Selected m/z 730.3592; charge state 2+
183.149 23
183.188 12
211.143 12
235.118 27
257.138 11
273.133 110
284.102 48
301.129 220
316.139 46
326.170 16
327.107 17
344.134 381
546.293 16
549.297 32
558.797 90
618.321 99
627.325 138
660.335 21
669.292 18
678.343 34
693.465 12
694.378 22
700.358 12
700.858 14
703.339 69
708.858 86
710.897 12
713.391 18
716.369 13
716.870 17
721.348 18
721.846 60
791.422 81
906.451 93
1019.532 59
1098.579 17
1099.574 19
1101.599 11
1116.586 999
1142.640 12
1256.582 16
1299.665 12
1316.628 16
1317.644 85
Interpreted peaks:
- y5, 549.297
- y6, 678.343
- y7, 791.422
- y8, 906.451
- y9, 1019.532
- y10, 1116.586
- y10(2+), 558.797
- y11(2+), 627.325
- b2, 344.134
- b5, 669.292
- y6-H2O, 660.335
- y10-H2O, 1098.579
- y11-H2O(2+), 618.321
- a2, 316.139
- parent-H2O(2+), 721.348
- parent-NH3(2+), 721.846
- int. PI-CO, 183.149
- int. PI, 211.143
- int. HP, 235.118
- int. PID, 326.170
- y10-H2O M+1, 1099.574
Best candidate: (+43.01)-YHPIDIETSVSR (confident)
PTMs: carbamylation on the N-terminus | Precursor error: -4.4 ppm | Matched intensity: 73% | Precursor neutral mass: 1458.704 Da | Order taken from the database: T8-R12

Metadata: The sample was taken from Homo sapiens. Proteolysis was carried out with trypsin. MS/MS fragmentation: HCD.